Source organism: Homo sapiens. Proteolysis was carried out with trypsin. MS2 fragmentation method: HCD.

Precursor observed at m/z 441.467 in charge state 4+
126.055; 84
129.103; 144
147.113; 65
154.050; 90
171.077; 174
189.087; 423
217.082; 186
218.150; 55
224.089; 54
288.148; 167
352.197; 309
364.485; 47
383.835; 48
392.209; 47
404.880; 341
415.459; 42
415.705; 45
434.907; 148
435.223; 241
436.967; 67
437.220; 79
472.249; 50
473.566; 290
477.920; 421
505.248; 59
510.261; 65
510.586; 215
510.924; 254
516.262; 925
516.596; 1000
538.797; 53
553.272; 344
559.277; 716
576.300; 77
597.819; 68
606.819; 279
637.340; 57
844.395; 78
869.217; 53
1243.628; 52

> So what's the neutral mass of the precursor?
Neutral mass = 4 × (m/z − 1.00728) = 1761.839 Da.

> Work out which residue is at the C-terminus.
Lysine, K.

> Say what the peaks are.
  147.113 y1
  352.197 y5++
  434.907 y9+++
  477.920 y10+++
  516.262 y11+++
  559.277 y12+++
  217.082 b2
  129.103 y1-H2O
  472.249 y7-NH3++
  189.087 a2
  436.967 parent-H2O++++
  437.220 parent-H2O++++ isotope
  516.596 y11+++ isotope

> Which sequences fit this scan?
1) SEDERWKEERDRK, very strong

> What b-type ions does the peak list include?
b2.

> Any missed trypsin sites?
The enzyme failed to cut after R5, K7, R10 and R12, giving a count of 4.

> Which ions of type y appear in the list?
y1, y5, y9, y10, y11 and y12.